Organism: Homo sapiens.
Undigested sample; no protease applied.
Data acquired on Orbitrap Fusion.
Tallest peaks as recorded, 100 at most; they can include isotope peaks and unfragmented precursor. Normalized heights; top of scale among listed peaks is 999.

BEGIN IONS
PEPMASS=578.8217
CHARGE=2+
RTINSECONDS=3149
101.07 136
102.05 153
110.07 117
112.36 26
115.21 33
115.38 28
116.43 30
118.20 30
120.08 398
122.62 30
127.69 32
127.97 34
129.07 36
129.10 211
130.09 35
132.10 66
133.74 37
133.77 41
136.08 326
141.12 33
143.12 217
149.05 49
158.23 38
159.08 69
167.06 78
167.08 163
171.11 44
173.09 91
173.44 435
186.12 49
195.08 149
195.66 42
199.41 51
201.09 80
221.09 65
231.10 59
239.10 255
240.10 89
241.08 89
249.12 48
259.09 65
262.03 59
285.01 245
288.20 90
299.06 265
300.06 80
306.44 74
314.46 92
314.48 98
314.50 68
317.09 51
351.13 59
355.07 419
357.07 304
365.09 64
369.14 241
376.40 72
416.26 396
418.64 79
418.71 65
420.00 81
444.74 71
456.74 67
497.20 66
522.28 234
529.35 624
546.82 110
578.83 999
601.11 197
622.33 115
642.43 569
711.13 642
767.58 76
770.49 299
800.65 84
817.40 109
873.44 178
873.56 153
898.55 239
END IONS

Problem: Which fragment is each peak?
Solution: imm(Q) 101.07 | a1+ 102.05 | y1+ 132.10 | a2+ 231.10 | b2-H2O+ 241.08 | b2+ 259.09 | y2+ 288.20 | b3-H2O+ 369.14 | y3+ 416.26 | b4-H2O+ 497.20 | y4+ 529.35 | y5+ 642.43 | y6+ 770.49 | y7+ 898.55

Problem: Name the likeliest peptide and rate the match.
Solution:
* EEQQLLQRL, probability 99%

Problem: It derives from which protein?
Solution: E3 ubiquitin-protein ligase TRIM11 (TRIM11, Q96F44), residues 192 to 200.

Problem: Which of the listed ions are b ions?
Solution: b2.

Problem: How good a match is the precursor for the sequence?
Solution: Taking 578.8197 as the calculated m/z, the error equals +3.5 ppm.

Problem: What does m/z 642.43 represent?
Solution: m/z 642.43: y5+, the last 5 residues (LLQRL), charge 1+.